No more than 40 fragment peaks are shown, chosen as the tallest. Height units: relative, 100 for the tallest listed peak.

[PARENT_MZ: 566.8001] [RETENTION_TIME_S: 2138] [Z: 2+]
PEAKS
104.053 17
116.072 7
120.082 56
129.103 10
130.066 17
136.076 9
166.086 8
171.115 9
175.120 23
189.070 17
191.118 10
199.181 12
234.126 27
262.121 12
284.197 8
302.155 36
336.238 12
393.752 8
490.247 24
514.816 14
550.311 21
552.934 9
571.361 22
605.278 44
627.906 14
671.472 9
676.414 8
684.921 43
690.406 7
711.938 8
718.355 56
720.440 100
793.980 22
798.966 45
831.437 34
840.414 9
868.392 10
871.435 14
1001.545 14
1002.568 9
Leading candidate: MGLLLDMSPR (prob. 99%)
Modified residues: none
Chemical formula: C48H85N13O14S2
Monoisotopic mass: 1131.5780 Da
Error: +6.7 ppm
Explained intensity: 33%
Bonds covered: 7 of 9
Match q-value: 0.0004
From protein: DNA-directed RNA polymerase subunit beta' (rpoC, A0A1M6LZ86)
Protein positions: 114-123
Neutral mass: 1131.586 Da
Ions assigned:
- 175.120: y1 +R
- 490.247: y4 +MSP
- 605.278: y5 +D
- 718.355: y6 +L
- 831.437: y7 +L
- 1001.545: y9 +GL
- 189.070: b2 +MG
- 302.155: b3 +L
- 284.197: internal-GLL
- 104.053: imm(M)

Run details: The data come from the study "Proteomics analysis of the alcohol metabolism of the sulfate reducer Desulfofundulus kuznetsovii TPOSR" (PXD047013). In terms of species, the sample is from Desulfofundulus sp. TPOSR. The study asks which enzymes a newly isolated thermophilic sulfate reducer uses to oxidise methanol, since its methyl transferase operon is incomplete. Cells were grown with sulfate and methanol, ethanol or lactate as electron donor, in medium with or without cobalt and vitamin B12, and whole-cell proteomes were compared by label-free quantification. Sample conditions: strain: TPOSR (DSM 110707); genome: GCF_011393055.1; material: cells; treatment: lactate (20 mM) as electron donor; time: mid-exponential phase. Peptides were produced with trypsin as the protease. The instrument in this experiment was Orbitrap Exploris 480; ions were fragmented by HCD.